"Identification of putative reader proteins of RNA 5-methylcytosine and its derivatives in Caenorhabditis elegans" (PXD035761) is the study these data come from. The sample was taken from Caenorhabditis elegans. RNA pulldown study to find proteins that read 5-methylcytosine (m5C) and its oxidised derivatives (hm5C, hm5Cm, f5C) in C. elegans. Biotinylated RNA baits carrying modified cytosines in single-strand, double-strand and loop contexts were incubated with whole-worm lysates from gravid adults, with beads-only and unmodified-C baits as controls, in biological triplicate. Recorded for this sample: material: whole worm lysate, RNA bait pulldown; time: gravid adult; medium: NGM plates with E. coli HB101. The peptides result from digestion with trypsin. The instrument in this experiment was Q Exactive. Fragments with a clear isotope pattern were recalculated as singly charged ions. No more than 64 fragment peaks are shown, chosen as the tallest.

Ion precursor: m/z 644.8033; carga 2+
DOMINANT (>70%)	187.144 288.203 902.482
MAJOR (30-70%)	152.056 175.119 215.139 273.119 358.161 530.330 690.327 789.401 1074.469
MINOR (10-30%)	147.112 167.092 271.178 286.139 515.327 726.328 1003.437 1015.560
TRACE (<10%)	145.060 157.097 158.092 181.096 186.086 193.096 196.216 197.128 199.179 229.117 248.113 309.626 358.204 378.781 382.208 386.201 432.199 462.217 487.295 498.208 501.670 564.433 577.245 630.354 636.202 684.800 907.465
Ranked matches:
- TLANYC(cam)YDLR (high, 99%)
Calculated mass: 1287.5918 Da | Explained intensity: 45% | Backbone bonds with an ion: 5 of 9 | Protein: Replication factor C subunit 1 (rfc-1, Q18841) | Position in protein: 461-470 | Order not shown by the fragments: T1-L2, N4-Y5, C6-D8
Interpreted peaks:
- 158.092: y1-NH3
- 175.119: y1
- 186.086: int. AN
- 187.144: a2
- 197.128: b2-H2O
- 215.139: b2
- 229.117: int. DL
- 271.178: y2-NH3
- 288.203: y2
- 382.208: b4-H2O
- 386.201: y3-NH3
- 726.328: y5
- 1003.437: y7
- 1074.469: y8